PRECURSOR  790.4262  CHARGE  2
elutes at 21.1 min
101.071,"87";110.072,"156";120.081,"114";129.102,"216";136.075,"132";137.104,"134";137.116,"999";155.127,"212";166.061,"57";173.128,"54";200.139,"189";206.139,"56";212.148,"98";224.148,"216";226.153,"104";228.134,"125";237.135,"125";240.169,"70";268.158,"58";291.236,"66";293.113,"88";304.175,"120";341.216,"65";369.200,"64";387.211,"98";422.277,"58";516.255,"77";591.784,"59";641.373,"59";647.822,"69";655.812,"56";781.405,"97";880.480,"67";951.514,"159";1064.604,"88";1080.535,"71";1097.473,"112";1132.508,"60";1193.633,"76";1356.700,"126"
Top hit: SK[+8.0142]YEIAVETEMK[+8.0142]K[+8.0142] (firm)
PTMs: a heavy SILAC label on K2, a heavy SILAC label on K12 and a heavy SILAC label on K13 | Calculated monoisotopic mass: 1578.8389 Da | Precursor mass error: -0.7 ppm | Matched intensity: 52% | Bond coverage: 9 of 12 | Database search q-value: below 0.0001 | Protein's organism: Homo sapiens
Peaks accounted for:
155.127  y1+
291.236  y2+
422.277  y3+
781.405  y6+
880.480  y7+
951.514  y8+
1064.604  y9+
1193.633  y10+
1356.700  y11+
224.148  b2+
387.211  b3+
516.255  b4+
137.116  y1-H2O+
206.139  b2-H2O+
369.200  b3-H2O+
136.075  immonium Y

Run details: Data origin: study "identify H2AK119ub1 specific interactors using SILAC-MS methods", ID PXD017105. The sample material stems from Homo sapiens. Sample details: strain: HEK293T; material: nuclear extract pull-down; extract: mononucleosome pull-down, in-gel digest; bait: H2AK119ub1 mononucleosome and unmodified H2A mononucleosome mixed. The peptides come from proteins digested with trypsin. Spectra from Q Exactive, fragmentation method HCD.